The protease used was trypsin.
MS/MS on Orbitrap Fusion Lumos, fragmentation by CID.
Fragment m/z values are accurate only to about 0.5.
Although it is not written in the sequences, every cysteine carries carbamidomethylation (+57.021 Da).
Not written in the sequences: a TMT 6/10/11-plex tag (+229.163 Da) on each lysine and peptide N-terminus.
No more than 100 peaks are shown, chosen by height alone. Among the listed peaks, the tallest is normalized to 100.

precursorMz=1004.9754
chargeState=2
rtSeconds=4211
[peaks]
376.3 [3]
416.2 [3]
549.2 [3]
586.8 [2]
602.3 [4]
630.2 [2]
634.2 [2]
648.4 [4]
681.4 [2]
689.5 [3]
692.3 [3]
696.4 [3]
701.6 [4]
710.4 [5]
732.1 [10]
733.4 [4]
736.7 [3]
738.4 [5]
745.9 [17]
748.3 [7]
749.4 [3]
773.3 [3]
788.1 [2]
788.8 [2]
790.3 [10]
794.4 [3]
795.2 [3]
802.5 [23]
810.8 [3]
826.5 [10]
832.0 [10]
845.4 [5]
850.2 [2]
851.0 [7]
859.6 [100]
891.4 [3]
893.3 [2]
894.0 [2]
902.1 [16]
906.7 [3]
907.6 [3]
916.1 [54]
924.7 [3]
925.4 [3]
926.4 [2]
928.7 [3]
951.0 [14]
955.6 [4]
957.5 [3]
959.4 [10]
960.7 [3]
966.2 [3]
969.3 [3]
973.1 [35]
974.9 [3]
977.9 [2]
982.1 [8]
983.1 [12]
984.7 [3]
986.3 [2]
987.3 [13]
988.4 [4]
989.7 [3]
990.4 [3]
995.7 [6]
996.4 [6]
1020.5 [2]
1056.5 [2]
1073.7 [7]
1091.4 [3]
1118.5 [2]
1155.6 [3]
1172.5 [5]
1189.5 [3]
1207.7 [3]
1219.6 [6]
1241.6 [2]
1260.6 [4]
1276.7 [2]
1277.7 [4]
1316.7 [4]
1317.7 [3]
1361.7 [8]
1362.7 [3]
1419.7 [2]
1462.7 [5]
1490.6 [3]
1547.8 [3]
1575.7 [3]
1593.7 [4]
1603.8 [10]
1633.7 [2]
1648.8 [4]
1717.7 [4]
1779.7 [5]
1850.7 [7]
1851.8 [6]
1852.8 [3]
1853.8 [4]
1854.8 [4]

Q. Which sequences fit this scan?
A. GEMSRPGEVCSALNLC [99%]

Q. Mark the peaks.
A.
1219.6,y11
732.1,y13^2+
1593.7,y14
416.2,b2
634.2,b4
790.3,b5
1073.7,b8
1172.5,b9
1419.7,b11
1490.6,b12
745.9,b12^2+
1603.8,b13
802.5,b13^2+
1717.7,b14
916.1,b15^2+
773.3,b5-NH3
1056.5,b8-NH3
1155.6,b9-NH3
859.6,b14^2+ or a6